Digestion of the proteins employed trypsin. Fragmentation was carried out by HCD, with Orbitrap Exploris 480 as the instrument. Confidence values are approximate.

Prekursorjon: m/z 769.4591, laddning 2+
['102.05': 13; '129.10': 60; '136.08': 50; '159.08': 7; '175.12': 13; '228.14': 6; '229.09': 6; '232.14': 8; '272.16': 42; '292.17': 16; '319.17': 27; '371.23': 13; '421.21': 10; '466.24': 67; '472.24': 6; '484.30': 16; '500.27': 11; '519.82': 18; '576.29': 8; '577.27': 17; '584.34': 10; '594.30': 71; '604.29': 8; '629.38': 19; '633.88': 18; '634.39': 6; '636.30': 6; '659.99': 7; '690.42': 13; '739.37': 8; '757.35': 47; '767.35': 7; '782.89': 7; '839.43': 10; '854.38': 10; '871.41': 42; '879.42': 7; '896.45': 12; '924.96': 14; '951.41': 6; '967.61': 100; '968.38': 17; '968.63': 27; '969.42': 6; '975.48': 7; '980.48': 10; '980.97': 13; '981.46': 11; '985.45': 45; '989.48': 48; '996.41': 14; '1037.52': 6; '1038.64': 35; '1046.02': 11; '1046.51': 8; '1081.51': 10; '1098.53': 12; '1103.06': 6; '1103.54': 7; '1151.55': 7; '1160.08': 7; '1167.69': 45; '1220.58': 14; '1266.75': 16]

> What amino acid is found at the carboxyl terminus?
R = arginine.

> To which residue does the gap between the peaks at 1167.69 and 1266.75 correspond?
Here the gap is 99.06, a match for valine (V) with its residue mass of 99.07.

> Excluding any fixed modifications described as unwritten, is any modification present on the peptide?
None.

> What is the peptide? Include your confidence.
SALVEAPLKGGQLVR [0.99]

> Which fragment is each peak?
967.61 is y9 | 1167.69 is y11 | 272.16 is b3 | 1038.64 is y10 | 629.38 is y6 | 519.82 is y10++ | 633.88 is y12++ | 484.30 is y9++ | 1266.75 is y12 | 371.23 is b4 | 102.05 is immonium E | 690.42 is y13++ | 175.12 is y1 | 500.27 is b5 | 584.34 is y11++ | 159.08 is b2
Likely co-fragmented peptide: YKESQKDNGGIKESLNGELNNYQFSGR [z=4] - 232.14 is y2 | 292.17 is b2 | 319.17 is y3 | 421.21 is b3 | 466.24 is y4 | 594.30 is y5 | 871.41 is y7 | 879.42 is b7 | 985.45 is y8 | 1098.53 is y9